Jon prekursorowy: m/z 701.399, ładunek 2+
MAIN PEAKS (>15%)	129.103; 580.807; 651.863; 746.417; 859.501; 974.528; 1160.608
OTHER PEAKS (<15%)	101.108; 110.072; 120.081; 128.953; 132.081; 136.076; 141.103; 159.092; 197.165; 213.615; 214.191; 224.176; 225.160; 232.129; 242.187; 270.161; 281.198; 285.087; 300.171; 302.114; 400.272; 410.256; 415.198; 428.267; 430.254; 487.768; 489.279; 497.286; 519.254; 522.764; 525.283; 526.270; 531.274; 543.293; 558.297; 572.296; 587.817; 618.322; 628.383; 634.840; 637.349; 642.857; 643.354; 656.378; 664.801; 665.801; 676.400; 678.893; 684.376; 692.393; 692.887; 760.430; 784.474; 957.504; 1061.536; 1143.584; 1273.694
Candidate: KIWDLKERTNV, very strong
PTMs: none; Species: Homo sapiens; Order taken from the database: R8-T9
Interpreted peaks: 1160.608 [y9] | 580.807 [y9^2] | 859.501 [y7] | 974.528 [y8] | 746.417 [y6] | 692.887 [prec-NH3^2] | 618.322 [y5] | 637.349 [y10^2] | 242.187 [b2] | 643.354 [b10^2 M+1] | 543.293 [b4] | 1273.694 [y10] | 642.857 [b10^2] | 428.267 [b3] | 489.279 [y4] | 430.254 [y7^2] | 101.108 [a1] | 415.198 [internal IWD] | 572.296 [y9-NH3^2] | 692.393 [prec-H2O^2] | 302.114 [internal WD] | 224.176 [b2-H2O] | 159.092 [imm(W)] | 214.191 [a2] | 656.378 [b5] | 225.160 [b2-NH3] | 400.272 [a3] | 1143.584 [y9-NH3] | 300.171 [internal IW] | 784.474 [b6] | 487.768 [y8^2] | 628.383 [a5] | 957.504 [y8-NH3] | 232.129 [y2] | 410.256 [b3-H2O] | 526.270 [b4-NH3] | 525.283 [b4-H2O]

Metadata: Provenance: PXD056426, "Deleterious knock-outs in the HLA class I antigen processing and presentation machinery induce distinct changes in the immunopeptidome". Species of origin: Homo sapiens. Sample conditions: strain: HAP1; material: cultured cells; extract: HLA class I immunopeptides (W6/32 immunoprecipitation). Which protease was used? None; the peptides were measured undigested. Precursors were fragmented using HCD; instrument: Q Exactive HF.